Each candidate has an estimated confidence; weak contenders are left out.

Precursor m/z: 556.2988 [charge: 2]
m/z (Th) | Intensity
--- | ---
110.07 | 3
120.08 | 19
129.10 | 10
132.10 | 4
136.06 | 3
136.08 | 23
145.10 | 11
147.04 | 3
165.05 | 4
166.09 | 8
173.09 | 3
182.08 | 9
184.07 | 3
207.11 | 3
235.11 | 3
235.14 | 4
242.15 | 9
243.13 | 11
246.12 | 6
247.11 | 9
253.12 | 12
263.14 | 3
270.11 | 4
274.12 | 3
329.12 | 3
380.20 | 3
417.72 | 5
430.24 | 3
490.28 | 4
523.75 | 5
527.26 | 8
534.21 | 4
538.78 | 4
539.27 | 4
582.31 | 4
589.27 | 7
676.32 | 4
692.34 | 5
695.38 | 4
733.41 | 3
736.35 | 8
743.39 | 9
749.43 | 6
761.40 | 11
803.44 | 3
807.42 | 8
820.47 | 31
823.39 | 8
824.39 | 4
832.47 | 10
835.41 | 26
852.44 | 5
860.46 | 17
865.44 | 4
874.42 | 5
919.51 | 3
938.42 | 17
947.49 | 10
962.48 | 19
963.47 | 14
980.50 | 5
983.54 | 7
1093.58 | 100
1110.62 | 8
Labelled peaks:
| m/z | ion |
|---|---|
| 132.10 | y1 +L |
| 749.43 | y6 |
| 820.47 | y7 +A |
| 983.54 | y8 +Y |
| 852.44 | b7 |
| 980.50 | b8 +Q |
| 242.15 | y2-H2O |
| 243.13 | y2-NH3 |
| 803.44 | y7-NH3 |
| 274.12 | b2-H2O |
| 589.27 | b5-NH3 |
| 736.35 | b6-NH3 |
| 835.41 | b7-NH3 |
| 417.72 | b7-H2O++ |
| 962.48 | b8-H2O |
| 963.47 | b8-NH3 |
| 490.28 | internal SRFV |
| 120.08 | imm(F) |
| 136.08 | imm(Y) |
Top hit: QYASRFVQL (confidence 99%)
Modified residues: none
Monoisotopic mass: 1110.5822 Da
Mass error: +0.8 ppm
Matched intensity: 36%
Bond coverage: 5 of 8
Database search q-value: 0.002
Protein match: Serine/threonine-protein kinase PLK4 (PLK4, O00444)
Location: 687-695
Protein's organism: Homo sapiens
Precursor neutral mass: 1110.583 Da
Stretches of unproven order: S4-V7

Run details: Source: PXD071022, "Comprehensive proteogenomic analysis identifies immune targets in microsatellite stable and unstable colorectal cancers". Organism(s): Homo sapiens. The sample: material: primary tumor tissue (large intestine); clinical group: colorectal adenocarcinoma; extract: HLA class I peptides (W6/32 immunoprecipitation). There was no protease digestion in this experiment. Run on Orbitrap Ascend.